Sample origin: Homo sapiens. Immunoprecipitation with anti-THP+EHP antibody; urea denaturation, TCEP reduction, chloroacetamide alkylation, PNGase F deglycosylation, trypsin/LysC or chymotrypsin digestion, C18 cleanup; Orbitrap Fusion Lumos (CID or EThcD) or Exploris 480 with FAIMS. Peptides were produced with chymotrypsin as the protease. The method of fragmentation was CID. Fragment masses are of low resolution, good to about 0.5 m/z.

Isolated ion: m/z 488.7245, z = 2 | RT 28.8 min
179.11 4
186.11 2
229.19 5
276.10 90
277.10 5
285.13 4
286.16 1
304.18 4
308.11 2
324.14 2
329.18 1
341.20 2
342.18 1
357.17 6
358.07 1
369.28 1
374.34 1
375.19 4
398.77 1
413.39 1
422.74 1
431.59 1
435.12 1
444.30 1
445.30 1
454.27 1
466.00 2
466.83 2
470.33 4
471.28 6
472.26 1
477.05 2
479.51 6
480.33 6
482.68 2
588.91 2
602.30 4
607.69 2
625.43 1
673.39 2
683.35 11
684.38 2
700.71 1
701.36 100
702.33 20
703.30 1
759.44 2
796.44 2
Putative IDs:
- VGATDSAVPC[+57.0215] | 99%
Elemental formula: C39H65N11O16S
Share of listed intensity explained: 73%
Backbone bonds with an ion: 3 of 9
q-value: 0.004
Interpreted peaks: b8 at 701.36; y2 at 276.10; b8 M+1 at 702.33; b8-H2O at 683.35; y3-H2O at 357.17; y1 at 179.11; y3 at 375.19; b7 at 602.30; y3-H2O M+1 at 358.07